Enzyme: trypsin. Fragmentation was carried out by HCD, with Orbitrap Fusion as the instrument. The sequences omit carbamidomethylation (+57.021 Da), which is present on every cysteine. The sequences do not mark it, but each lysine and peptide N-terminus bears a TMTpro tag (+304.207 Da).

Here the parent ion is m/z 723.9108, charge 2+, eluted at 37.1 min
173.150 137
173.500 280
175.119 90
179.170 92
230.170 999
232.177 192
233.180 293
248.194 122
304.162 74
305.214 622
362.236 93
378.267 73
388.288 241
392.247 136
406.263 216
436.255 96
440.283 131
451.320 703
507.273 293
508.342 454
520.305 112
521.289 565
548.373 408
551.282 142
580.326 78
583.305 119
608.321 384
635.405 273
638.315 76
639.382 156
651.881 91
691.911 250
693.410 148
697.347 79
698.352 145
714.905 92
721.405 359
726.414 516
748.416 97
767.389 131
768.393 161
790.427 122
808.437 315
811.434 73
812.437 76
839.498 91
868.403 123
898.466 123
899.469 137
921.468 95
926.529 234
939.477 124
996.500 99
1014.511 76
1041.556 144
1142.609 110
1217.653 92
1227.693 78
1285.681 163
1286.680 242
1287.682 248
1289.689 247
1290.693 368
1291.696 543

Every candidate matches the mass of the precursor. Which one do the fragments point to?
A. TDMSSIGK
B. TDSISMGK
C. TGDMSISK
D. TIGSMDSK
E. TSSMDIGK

Best fit: B

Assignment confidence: 99%
What each peak is: 305.214 [whole tag] | 378.267 [a1] | 406.263 [b1] | 451.320 [y1] | 508.342 [y2] | 521.289 [b2] | 580.326 [a3] | 608.321 [b3] | 639.382 [y3] | 693.410 [a4] | 714.905 [precursor-H2O(2+)] | 721.405 [b4] | 726.414 [y4] | 790.427 [b5-H2O] | 808.437 [b5] | 839.498 [y5] | 921.468 [b6-H2O] | 926.529 [y6] | 939.477 [b6] | 996.500 [b7] | 1041.556 [y7]